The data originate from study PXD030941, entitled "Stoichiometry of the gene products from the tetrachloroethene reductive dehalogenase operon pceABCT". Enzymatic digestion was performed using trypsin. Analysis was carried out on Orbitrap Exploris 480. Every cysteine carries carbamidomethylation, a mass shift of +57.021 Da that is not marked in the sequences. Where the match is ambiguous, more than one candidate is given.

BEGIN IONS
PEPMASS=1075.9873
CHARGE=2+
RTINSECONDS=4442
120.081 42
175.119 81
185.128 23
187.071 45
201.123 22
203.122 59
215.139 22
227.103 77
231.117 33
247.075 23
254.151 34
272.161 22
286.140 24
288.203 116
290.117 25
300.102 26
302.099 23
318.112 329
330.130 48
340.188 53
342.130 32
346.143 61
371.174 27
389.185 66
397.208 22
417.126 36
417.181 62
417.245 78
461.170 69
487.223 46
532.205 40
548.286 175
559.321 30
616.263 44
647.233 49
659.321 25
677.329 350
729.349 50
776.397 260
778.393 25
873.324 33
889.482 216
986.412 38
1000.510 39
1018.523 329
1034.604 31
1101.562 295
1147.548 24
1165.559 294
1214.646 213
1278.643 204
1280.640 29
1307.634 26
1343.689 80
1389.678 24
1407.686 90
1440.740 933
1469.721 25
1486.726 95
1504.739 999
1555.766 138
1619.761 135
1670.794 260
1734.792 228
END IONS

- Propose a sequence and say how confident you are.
  * ADMVDDPELM[Oxidation]ELVEMEIR (99%)

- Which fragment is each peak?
  y12 at 1504.739, y12-CH4SO at 1440.740, y5 at 677.329, y8 at 1018.523, b3 at 318.112, y9-CH4SO at 1101.562, y9 at 1165.559, y14-CH4SO at 1670.794, y6 at 776.397, y14 at 1734.792, y7 at 889.482, y10-CH4SO at 1214.646, y10 at 1278.643, y4 at 548.286, y13-CH4SO at 1555.766, y13 at 1619.761, y2 at 288.203, y12-H2O at 1486.726, y11 at 1407.686, y1 at 175.119, y11-CH4SO at 1343.689, y3 at 417.245, PE internal at 227.103, DMVD internal at 461.170, a4 at 389.185, b4 at 417.181, DMV internal at 346.143, MV-CO internal at 203.122, PEL internal at 340.188, PELM[Oxidation]EL internal at 729.349, b6 at 647.233, VDD internal at 330.130, PELM[Oxidation] internal at 487.223, b2 at 187.071, PELM[Oxidation]E internal at 616.263, b5 at 532.205, y8-H2O at 1000.510, b9 at 986.412, b8 at 873.324, MV internal at 231.117, DPE internal at 342.130, b3-H2O at 300.102, y5-H2O at 659.321, a3 at 290.117, y11-H2O at 1389.678, y9-H2O at 1147.548, DM internal at 247.075

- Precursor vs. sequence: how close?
  With a calculated m/z of 1075.9863, the error comes to +0.9 ppm.